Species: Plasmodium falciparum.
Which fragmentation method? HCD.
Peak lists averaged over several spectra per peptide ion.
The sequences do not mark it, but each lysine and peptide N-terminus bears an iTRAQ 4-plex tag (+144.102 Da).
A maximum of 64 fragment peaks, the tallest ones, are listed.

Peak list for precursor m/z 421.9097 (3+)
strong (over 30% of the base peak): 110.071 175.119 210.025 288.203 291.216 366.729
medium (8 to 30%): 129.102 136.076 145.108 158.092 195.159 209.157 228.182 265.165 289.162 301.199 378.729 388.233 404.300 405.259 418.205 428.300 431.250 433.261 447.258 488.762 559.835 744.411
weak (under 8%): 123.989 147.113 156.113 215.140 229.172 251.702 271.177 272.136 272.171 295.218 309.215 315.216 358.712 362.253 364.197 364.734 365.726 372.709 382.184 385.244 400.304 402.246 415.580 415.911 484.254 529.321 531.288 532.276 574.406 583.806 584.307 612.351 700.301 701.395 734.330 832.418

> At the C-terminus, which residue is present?
Arginine (R).

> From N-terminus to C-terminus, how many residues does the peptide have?
Number of residues: 8.

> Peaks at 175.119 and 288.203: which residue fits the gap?
It works out to 113.084, which fits leucine or isoleucine (L/I) (residue mass 113.084).

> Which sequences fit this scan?
KLSDEDIR
Estimated probability: 99%
Other candidates: none

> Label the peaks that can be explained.
175.119,y1
288.203,y2
532.276,y4
734.330,y6
209.157,b1++
309.215,b3++
366.729,b4++
431.250,b5++
488.762,b6++
158.092,y1-NH3
271.177,y2-NH3
145.108,whole tag

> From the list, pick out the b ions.
b1, b3, b4, b5 and b6.

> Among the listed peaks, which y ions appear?
y1, y2, y4 and y6.

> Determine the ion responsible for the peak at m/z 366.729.
m/z 366.729 = b4++; the first 4 residues (KLSD), charge 2+.